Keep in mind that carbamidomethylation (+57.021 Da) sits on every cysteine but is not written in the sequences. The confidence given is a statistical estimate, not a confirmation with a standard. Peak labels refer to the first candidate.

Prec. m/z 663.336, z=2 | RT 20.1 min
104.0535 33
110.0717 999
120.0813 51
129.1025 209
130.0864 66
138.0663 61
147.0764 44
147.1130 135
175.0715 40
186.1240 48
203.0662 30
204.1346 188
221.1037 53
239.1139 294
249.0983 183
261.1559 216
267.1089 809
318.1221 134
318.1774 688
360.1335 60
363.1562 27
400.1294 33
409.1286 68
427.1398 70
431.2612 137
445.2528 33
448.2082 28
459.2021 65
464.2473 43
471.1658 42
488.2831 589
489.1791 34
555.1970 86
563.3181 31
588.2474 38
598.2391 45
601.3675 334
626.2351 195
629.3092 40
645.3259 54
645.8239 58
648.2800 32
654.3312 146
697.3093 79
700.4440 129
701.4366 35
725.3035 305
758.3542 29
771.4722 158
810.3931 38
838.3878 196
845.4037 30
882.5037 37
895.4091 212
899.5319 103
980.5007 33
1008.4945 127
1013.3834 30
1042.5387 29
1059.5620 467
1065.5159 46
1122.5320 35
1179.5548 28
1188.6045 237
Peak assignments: y1 at 147.1130, y2 at 204.1346, y3 at 261.1559, y4 at 318.1774, y5 at 431.2612, y6 at 488.2831, y7 at 601.3675, y9 at 771.4722, y10 at 899.5319, y11 at 1059.5620, y12 at 1188.6045, b2 at 267.1089, b3 at 427.1398, b4 at 555.1970, b5 at 626.2351, b6 at 725.3035, b6++ at 363.1562, b7 at 838.3878, b8 at 895.4091, b8++ at 448.2082, b9 at 1008.4945, b10 at 1065.5159, b11 at 1122.5320, b12 at 1179.5548, y1-H2O at 129.1025, y1-NH3 at 130.0864, y2-H2O at 186.1240, y10-NH3 at 882.5037, y11-NH3 at 1042.5387, b2-H2O at 249.0983, b3-H2O at 409.1286, a2 at 239.1139, a5 at 598.2391, a6 at 697.3093, a7 at 810.3931, a9 at 980.5007, prec-H2O++ at 654.3312, int CQA at 360.1335, int CQAV at 459.2021, int ECQA at 489.1791, imm(H) at 110.0717
Interpretation: HECQAVIGIGGGK
Certainty: 0.99
Alternative assignments: none in contention
Chemical formula: C55H92N18O18S
Bond coverage: 12 of 12
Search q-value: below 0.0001
Source protein: Glycerol dehydrogenase (GPY51_23010, A0A6L9JRX2)
Location: 83-95
Species: Photorhabdus laumondii

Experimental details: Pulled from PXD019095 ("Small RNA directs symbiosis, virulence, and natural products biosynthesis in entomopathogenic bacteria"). The sample under study is from Photorhabdus laumondii. Digested with trypsin. Source instrument: Q Exactive.